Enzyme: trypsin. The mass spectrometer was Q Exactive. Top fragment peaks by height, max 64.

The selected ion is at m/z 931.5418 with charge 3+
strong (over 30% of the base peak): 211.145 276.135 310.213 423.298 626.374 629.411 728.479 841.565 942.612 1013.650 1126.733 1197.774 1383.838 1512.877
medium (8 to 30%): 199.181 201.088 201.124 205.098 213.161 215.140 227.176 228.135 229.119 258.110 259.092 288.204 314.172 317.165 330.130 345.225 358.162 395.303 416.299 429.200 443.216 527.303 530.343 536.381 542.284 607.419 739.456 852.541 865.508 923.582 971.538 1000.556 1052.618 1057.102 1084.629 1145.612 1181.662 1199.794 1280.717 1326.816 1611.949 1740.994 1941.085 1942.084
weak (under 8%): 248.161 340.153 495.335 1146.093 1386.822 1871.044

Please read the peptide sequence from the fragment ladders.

The precursor sits at m/z 931.5418 with charge 3+, so the neutral mass is 2791.604 Da.

y-ion series, C-terminus onward, starting at 19.018 (water plus a proton):
y2 288.204: +269.186 = a gap (could be L/I + R, in either order)
y3 416.299: +128.095 = K
y4 530.343: +114.044 = N
y5 629.411: +99.068 = V
y6 728.479: +99.068 = V
y7 841.565: +113.086 = L/I
y8 942.612: +101.047 = T
y9 1013.650: +71.038 = A
y10 1126.733: +113.083 = L/I
y11 1197.774: +71.041 = A
y12 1326.816: +129.042 = E
y13 1383.838: +57.022 = G
y14 1512.877: +129.039 = E
y15 1611.949: +99.072 = V
y16 1740.994: +129.045 = E
y18 1941.085: +200.091 = a gap (could be A + E, in either order)
What is left from the last y ion to MH+: 851.53 = a stretch that the mass alone does not identify

We read the b series from the N-terminus, starting from a proton (1.007):
b? 317.165: +316.158 = a stretch that the mass alone does not identify
b? 527.303: +210.138 = a gap (could be L/I + P, in either order)
b? 626.374: +99.071 = V
b? 739.456: +113.082 = L/I
b? 852.541: +113.085 = L/I
b? 923.582: +71.041 = A
b? 1052.618: +129.036 = E
b? 1181.662: +129.044 = E

Sequence with mass gaps: [316.158 Da][210.138 Da]VLLAEEVEGEALATLVVNK[269.186 Da]. L stands for leucine or isoleucine, which have the same mass.

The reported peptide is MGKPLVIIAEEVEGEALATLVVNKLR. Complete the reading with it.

- MGK: calculated 316.157, observed 316.158
- PL: calculated 210.137, observed 210.138
- LR: calculated 269.185, observed 269.186
The whole peptide comes to 2791.588 Da, against 2791.604 measured.

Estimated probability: 99%
What each peak is:
m/z 199.181: internal-II-CO
m/z 201.088: internal-AE
m/z 201.124: internal-EV-CO
m/z 211.145: internal-PL
m/z 213.161: internal-LV
m/z 215.140: internal-TL
m/z 227.176: internal-II
m/z 229.119: internal-EV
m/z 258.110: internal-GEA
m/z 259.092: internal-EE
m/z 288.204: y2
m/z 310.213: internal-PLV
m/z 314.172: internal-IAE
m/z 317.165: b3
m/z 330.130: internal-AEE
m/z 340.153: internal-EEV-H2O
m/z 358.162: internal-EEV
m/z 416.299: y3
m/z 423.298: internal-PLVI
m/z 429.200: internal-AEEV
m/z 443.216: internal-IAEE
m/z 527.303: b5
m/z 530.343: y4
m/z 536.381: internal-PLVII
m/z 607.419: internal-PLVIIA
m/z 626.374: b6
m/z 629.411: y5
m/z 728.479: y6
m/z 739.456: b7
m/z 841.565: y7
m/z 852.541: b8
m/z 923.582: b9
m/z 942.612: y8
m/z 1013.650: y9
m/z 1052.618: b10
m/z 1126.733: y10
m/z 1181.662: b11
m/z 1197.774: y11
m/z 1326.816: y12
m/z 1383.838: y13
m/z 1512.877: y14
m/z 1611.949: y15
m/z 1740.994: y16
m/z 1941.085: y18
m/z 1942.084: y18 isotope